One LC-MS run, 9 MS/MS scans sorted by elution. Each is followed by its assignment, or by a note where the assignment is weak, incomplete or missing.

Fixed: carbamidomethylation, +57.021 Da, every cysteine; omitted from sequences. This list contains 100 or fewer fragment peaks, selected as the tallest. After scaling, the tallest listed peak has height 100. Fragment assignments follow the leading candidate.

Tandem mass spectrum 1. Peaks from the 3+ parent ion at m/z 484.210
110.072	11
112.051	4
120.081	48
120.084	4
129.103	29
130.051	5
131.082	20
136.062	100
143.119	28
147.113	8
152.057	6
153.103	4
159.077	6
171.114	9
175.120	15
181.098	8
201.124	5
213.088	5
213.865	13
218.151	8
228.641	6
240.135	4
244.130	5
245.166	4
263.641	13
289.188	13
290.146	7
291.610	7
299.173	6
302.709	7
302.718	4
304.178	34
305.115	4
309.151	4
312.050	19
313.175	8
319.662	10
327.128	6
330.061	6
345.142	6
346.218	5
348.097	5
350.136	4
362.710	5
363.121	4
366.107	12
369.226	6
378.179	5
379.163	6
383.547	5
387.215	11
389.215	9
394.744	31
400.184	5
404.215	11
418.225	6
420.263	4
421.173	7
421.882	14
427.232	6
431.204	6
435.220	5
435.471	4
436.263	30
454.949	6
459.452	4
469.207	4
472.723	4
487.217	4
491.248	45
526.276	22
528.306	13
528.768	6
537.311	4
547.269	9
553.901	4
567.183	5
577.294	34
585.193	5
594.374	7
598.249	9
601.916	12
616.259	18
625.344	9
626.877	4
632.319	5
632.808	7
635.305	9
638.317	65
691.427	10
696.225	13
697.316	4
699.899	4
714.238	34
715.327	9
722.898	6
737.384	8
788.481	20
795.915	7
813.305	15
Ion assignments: 120.081 immonium F, 129.103 y1-H2O, 147.113 y1, 201.124 y2-NH3, 218.151 y2, 244.130 b2, 289.188 y3, 319.662 y6 2+, 345.142 int. SDAA, 350.136 int. FSD, 400.184 b4-H3PO4, 404.215 y4, 421.173 int. FSDA, 487.217 b5-H3PO4, 491.248 y5, 567.183 b5-H2O, 585.193 b5, 616.259 b6-H3PO4, 638.317 y6, 696.225 b6-H2O, 714.238 b6, 715.327 b7-H3PO4, 737.384 y7, 813.305 b7
Assignment: KDS[Phospho]SSEVFSDAAK
How sure: 70%
Could also be: KDSS[Phospho]SEVFSDAAK (prob. 25%)
Localization is not certain.

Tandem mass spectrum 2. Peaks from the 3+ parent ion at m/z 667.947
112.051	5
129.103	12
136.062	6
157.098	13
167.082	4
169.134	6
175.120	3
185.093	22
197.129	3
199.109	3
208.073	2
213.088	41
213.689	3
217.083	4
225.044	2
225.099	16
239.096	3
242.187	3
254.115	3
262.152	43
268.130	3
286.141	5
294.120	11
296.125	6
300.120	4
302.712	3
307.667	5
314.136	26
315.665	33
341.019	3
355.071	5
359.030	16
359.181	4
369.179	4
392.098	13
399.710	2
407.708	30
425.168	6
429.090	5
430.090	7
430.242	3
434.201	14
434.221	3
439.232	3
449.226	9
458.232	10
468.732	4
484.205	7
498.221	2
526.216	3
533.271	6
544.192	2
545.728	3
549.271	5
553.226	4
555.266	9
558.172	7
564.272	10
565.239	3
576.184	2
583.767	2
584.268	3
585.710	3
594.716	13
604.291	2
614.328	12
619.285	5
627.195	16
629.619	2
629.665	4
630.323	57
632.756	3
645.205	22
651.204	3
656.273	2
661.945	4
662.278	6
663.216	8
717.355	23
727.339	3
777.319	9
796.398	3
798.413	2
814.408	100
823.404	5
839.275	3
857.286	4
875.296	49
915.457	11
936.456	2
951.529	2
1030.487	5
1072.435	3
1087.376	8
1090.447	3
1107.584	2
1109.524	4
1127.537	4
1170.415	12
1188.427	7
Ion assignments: 129.103 int. VG-CO, 157.098 int. VG, 167.082 int. PS-H2O, 169.134 int. PV-CO, 175.120 y1, 185.093 int. PS, 197.129 int. PV, 199.109 int. TP, 213.088 int. PD, 217.083 int. DT, 225.099 b2, 262.152 y2, 268.130 int. TPS-H2O, 286.141 int. TPS, 294.120 b3-H3PO4, 296.125 int. PDT-H2O, 300.120 int. SPD, 314.136 int. PDT, 315.665 y6 2+, 359.181 y7 2+, 369.179 int. PSSP, 392.098 b3, 407.708 y8 2+, 425.168 int. PDPD, 434.201 y4, 449.226 y9-H2O 2+, 458.232 y9 2+, 484.205 int. PSSPD, 498.221 int. PDTPS, 526.216 int. PDPDT, 533.271 y5, 544.192 b10 2+, 545.728 b11-H3PO4 2+, 555.266 y11-H2O 2+, 558.172 b5-H2O, 564.272 y11 2+, 565.239 b6-H3PO4, 576.184 b5, 585.710 b11-H2O 2+, 594.716 b11 2+, 630.323 y6, 645.205 b6-H2O, 661.945 prec-H2O 3+, 662.278 prec-NH3 3+, 663.216 b6, 717.355 y7, 777.319 b8-H3PO4, 796.398 y8-H2O, 814.408 y8, 857.286 b8-H2O, 875.296 b8, 915.457 y9, 1030.487 y10, 1087.376 b10, 1090.447 b11-H3PO4, 1109.524 y11-H2O, 1127.537 y11, 1170.415 b11-H2O, 1188.427 b11
Assignment: SHS[Phospho]PSSPDPDTPSPVGDSR
How sure: 99%
Could also be: none found

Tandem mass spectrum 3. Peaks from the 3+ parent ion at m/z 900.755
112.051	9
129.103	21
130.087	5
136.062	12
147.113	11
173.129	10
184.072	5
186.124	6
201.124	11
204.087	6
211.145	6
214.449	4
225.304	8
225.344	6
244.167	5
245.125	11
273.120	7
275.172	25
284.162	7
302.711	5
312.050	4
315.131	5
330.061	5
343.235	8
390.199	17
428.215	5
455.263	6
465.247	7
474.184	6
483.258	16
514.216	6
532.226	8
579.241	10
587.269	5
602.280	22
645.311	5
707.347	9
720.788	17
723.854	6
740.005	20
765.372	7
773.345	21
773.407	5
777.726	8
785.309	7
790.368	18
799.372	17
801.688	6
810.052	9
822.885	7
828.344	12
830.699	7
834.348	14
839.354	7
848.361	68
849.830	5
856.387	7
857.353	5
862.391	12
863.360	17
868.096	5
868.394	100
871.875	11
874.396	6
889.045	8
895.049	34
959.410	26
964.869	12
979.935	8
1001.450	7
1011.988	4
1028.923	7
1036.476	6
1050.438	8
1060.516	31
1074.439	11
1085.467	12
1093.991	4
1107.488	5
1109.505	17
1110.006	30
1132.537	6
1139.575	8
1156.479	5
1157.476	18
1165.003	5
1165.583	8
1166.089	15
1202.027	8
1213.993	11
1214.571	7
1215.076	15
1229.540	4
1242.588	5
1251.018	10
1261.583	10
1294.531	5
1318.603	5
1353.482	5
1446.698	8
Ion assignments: 129.103 y1-H2O, 130.087 y1-NH3, 147.113 y1, 184.072 b3-H2O, 244.167 y2, 245.125 a4, 273.120 b4, 455.263 a6, 465.247 b6-H2O, 483.258 b6, 868.096 prec-H3PO4 3+, 1001.450 b22-H2O 2+, 1011.988 y21-H3PO4 2+, 1060.516 y22-H3PO4 2+, 1107.488 b24 2+, 1109.505 y22 2+, 1110.006 y22 2+ M+1, 1156.479 b25-NH3 2+, 1165.003 b25 2+, 1165.583 y24-H3PO4 2+, 1166.089 y24-H3PO4 2+ M+1, 1214.571 y24 2+, 1215.076 y24 2+ M+1, 1242.588 y13
Assignment: GSGAPLPPS[Phospho]GSKDQVGGGGEFGGHDKPK
How sure: 45%
Could also be: GSGAPLPPSGS[Phospho]KDQVGGGGEFGGHDKPK (prob. 45%)
Localization is not certain.

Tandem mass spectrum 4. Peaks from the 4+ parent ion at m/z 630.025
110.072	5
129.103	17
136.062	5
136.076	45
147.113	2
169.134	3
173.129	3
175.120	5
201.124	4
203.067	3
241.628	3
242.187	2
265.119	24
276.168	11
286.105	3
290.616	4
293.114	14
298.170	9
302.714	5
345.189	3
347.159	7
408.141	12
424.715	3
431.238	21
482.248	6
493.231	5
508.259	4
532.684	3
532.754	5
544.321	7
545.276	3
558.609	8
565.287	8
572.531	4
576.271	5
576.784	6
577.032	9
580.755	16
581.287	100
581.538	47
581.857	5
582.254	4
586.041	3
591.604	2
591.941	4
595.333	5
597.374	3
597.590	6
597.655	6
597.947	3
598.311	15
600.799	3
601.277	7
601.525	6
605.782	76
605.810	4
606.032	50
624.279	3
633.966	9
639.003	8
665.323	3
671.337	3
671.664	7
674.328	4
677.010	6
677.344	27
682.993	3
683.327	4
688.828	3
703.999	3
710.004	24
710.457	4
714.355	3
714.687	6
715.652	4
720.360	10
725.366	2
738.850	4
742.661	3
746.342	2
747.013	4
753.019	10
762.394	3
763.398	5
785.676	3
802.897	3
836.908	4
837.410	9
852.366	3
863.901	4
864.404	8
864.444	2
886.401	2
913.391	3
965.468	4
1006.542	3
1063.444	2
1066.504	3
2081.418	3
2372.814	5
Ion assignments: 110.072 immonium H, 136.076 immonium Y, 175.120 y1, 241.628 y4-H3PO4 2+, 265.119 a2, 276.168 y2, 290.616 y4 2+, 293.114 b2, 298.170 y5-H3PO4 2+, 345.189 y3-H3PO4, 347.159 y5 2+, 408.141 b3, 482.248 y4-H3PO4, 545.276 y9-H3PO4 2+, 595.333 y5-H3PO4, 863.901 b14-H3PO4 2+
Assignment: YEDIKS[Phospho]KEEQELHDIHS[Phospho]TR
How sure: 85%
Could also be: none found

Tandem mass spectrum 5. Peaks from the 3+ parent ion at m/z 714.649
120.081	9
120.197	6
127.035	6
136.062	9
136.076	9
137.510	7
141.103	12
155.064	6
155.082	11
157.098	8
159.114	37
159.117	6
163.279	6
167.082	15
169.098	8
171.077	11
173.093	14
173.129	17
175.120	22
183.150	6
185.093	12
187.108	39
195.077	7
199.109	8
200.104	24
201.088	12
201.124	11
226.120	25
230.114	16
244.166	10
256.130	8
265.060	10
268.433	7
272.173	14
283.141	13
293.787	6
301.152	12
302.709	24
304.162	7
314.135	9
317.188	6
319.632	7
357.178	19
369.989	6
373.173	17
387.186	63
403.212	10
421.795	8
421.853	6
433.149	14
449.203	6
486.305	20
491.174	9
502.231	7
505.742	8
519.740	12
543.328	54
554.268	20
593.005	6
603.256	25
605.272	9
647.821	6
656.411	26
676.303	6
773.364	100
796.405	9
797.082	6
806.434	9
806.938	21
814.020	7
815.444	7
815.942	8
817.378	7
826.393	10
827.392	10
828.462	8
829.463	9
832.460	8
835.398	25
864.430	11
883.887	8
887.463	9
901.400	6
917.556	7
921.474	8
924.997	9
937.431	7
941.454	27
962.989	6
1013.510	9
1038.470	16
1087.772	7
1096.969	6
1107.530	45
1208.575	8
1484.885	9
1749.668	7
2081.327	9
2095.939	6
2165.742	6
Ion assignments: 120.081 immonium F, 155.082 b2-H2O, 173.093 b2, 175.120 y1, 226.120 b3-H2O, 256.130 int. PAS, 272.173 y2, 373.173 b4, 387.186 y7 2+, 403.212 y3, 433.149 int. PS[Phospho]PA, 449.203 int. TAEF, 502.231 b5-H2O, 505.742 y10-H3PO4 2+, 554.268 y11-H3PO4 2+, 603.256 y11 2+, 605.272 y5, 773.364 y7, 826.393 y8-H2O, 937.431 b9, 941.454 y9, 1107.530 y11-H3PO4, 1208.575 y12-H3PO4
Assignment: ATAEFSTQTPS[Phospho]PAPASDMPR
How sure: 99%
Could also be: none found

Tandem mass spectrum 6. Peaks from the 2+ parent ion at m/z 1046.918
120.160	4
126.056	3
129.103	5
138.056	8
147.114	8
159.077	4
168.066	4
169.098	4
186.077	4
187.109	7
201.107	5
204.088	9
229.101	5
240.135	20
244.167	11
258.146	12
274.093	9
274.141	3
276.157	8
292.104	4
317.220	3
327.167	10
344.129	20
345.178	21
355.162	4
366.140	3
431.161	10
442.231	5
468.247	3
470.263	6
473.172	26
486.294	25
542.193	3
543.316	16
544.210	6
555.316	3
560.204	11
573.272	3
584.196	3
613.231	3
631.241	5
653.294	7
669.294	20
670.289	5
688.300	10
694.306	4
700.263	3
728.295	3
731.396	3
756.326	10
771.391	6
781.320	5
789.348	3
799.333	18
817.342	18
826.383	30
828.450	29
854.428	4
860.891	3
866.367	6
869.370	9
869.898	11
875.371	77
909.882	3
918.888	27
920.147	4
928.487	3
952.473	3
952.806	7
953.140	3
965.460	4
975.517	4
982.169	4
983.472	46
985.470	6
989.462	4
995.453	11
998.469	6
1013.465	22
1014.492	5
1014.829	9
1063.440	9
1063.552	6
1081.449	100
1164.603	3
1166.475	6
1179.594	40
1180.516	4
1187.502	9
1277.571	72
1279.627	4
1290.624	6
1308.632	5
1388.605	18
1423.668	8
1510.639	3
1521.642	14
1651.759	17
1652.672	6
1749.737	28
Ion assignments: 129.103 y1-H2O, 147.114 y1, 317.220 y3, 543.316 y5, 731.396 y7, 789.348 y15-NH3 2+, 828.450 y8, 975.517 y9
Assignment: DSES[Phospho]SNDDTSFPSTPEGIK
How sure: 25%
Could also be: DSESSNDDTS[Phospho]FPSTPEGIK (prob. 20%); DSESSNDDT[Phospho]SFPSTPEGIK (prob. 15%); DSESS[Phospho]NDDTSFPSTPEGIK (prob. 15%)
Localization is not certain.

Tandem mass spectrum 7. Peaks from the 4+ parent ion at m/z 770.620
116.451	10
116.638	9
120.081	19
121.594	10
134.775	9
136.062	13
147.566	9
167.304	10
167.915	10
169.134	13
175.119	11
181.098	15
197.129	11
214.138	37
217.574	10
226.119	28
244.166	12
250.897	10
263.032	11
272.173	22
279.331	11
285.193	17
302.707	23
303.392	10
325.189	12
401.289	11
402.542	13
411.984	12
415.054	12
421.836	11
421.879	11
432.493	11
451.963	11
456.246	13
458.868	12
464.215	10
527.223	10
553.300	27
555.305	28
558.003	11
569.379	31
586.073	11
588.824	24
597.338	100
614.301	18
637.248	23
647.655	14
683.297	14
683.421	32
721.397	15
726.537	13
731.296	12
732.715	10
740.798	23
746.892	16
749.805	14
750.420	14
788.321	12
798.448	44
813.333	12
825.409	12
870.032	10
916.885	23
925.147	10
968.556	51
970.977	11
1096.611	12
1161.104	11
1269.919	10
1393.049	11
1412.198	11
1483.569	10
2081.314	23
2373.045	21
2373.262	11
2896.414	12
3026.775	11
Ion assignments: 175.119 y1, 226.119 b2, 285.193 y5 2+, 401.289 y3, 464.215 b5-NH3, 569.379 y5, 588.824 y11-NH3 2+, 597.338 y11 2+, 683.421 y6, 740.798 b14-H2O 2+, 749.805 b14 2+, 798.448 y7, 968.556 y9, 1096.611 y10
Assignment: QPPGTQQSHSS[Phospho]PGEITSSPQGLDNPALLR
How sure: 55%
Could also be: QPPGTQQSHS[Phospho]SPGEITSSPQGLDNPALLR (prob. 15%); QPPGTQQS[Phospho]HSSPGEITSSPQGLDNPALLR (prob. 15%)
Localization is not certain.

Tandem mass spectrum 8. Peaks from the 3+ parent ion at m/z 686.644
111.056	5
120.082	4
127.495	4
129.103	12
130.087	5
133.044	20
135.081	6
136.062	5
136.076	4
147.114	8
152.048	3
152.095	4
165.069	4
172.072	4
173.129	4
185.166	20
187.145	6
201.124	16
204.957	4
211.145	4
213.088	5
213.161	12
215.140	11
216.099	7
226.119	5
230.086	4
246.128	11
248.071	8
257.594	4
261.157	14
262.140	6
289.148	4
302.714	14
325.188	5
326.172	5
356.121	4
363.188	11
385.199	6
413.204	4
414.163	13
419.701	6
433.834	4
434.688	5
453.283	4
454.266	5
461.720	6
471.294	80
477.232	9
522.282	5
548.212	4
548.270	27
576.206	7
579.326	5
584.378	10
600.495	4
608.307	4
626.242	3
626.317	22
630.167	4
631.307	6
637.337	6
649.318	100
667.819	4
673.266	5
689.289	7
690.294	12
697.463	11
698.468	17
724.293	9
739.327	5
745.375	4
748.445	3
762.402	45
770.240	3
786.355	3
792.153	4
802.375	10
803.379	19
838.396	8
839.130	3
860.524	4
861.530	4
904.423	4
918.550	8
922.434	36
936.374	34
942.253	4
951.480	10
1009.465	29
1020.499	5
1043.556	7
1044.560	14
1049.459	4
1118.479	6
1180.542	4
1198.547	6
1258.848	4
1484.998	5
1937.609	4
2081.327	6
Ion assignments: 129.103 y1-H2O, 130.087 y1-NH3, 133.044 immonium C(cam), 147.114 y1, 173.129 int. IS-CO, 185.166 a2, 187.145 int. IT-CO, 201.124 int. IS, 213.088 int. PD, 213.161 b2, 215.140 int. IT, 216.099 int. SQ, 248.071 int. SC, 262.140 y2, 326.172 int. PDL, 363.188 y3, 413.204 int. PDLS, 461.720 y8 2+, 477.232 y4, 548.270 y5, 626.317 b6-H3PO4, 631.307 y6-H2O, 649.318 y6, 667.819 y12 2+, 724.293 b6, 745.375 y7-NH3, 762.402 y7, 838.396 b8-H3PO4, 904.423 y8-H2O, 922.434 y8, 936.374 b8, 951.480 b9-H3PO4, 1009.465 y9, 1049.459 b9, 1118.479 b10-H2O, 1198.547 b11-H3PO4
Assignment: VISQS[Phospho]EPDLSCITANTDK
How sure: 70%
Could also be: VIS[Phospho]QSEPDLSCITANTDK (prob. 30%)
Localization is not certain.

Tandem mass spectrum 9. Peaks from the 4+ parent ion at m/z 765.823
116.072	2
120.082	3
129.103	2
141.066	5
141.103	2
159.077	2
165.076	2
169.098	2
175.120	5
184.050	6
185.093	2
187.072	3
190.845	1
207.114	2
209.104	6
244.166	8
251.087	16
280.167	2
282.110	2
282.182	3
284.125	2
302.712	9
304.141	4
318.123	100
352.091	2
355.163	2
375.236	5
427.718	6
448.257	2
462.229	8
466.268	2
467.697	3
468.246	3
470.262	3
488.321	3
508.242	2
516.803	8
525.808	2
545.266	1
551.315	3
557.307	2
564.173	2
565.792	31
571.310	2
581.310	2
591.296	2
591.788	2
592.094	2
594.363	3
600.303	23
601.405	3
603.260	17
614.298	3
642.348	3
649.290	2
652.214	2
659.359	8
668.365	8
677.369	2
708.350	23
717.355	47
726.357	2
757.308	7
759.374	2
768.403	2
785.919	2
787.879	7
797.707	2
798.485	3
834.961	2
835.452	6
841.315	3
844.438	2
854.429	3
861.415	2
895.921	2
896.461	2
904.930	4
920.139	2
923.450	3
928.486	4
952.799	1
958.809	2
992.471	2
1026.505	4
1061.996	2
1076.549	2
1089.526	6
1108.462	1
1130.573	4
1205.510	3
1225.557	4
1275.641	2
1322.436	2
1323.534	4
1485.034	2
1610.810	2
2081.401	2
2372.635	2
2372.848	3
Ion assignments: 120.082 immonium F, 129.103 y1-H2O, 787.879 y15 2+, 841.315 b8-H3PO4, 861.415 y16 2+, 895.921 y17-H2O 2+, 904.930 y17 2+, 1026.505 y9, 1225.557 y23-H2O 2+, 1322.436 b12-NH3
Assignment: AES[Phospho]PQADCPSESFSSSSSLPHCLVSEGK
How sure: 50%
Could also be: AESPQADCPS[Phospho]ESFSSSSSLPHCLVSEGK (prob. 5%); AESPQADCPSES[Phospho]FSSSSSLPHCLVSEGK (prob. 5%)
Localization is not certain.

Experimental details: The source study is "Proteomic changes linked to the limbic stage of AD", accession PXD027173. Taxon: Homo sapiens. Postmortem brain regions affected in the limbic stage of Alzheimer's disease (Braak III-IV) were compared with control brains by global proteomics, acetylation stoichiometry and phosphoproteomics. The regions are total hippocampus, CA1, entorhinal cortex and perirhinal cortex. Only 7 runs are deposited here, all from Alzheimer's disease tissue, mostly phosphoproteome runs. Conditions of this sample: material: brain tissue, perirhinal cortex; clinical group: Alzheimer's disease (Braak stage III-IV); extract: Fe(III)-IMAC phosphopeptide enrichment. Protein digestion was performed with trypsin. Acquisition: HCD on Q Exactive HF.